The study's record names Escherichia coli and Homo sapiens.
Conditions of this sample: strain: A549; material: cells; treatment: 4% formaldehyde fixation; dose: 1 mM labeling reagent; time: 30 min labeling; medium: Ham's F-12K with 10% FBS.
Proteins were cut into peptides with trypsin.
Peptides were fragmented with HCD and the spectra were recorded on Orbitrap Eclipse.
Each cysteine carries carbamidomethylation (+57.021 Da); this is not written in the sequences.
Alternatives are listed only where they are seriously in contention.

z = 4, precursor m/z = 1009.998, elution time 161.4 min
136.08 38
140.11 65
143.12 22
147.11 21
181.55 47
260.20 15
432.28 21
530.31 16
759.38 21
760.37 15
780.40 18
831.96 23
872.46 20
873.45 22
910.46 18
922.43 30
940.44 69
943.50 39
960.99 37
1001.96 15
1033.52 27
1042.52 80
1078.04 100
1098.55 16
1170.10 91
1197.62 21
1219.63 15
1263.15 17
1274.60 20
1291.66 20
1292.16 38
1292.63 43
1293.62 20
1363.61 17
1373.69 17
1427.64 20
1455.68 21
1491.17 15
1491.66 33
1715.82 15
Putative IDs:
1. LSLEGDHSTPPSAYGSVK(prop)AYTNFDAERDALNIETAIK [low]
Assignments:
136.08 38 imm(Y)
140.11 65 ?
143.12 22 ?
147.11 21 y1
181.55 47 ?
260.20 15 y2
432.28 21 y4
530.31 16 ?
759.38 21 ?
760.37 15 ?
780.40 18 y20+++
831.96 23 ?
872.46 20 ?
873.45 22 ?
910.46 18 y16++
922.43 30 b9-H2O
940.44 69 b9
943.50 39 ?
960.99 37 y17++
1001.96 15 ?
1033.52 27 y18-H2O++
1042.52 80 y18++
1078.04 100 y19++
1098.55 16 ?
1170.10 91 y20++
1197.62 21 ?
1219.63 15 y21++
1263.15 17 y22++
1274.60 20 b13-H2O
1291.66 20 y23++
1292.16 38 y23++ iso1
1292.63 43 ?
1293.62 20 ?
1363.61 17 ?
1373.69 17 ?
1427.64 20 ?
1455.68 21 b14
1491.17 15 ?
1491.66 33 ?
1715.82 15 ?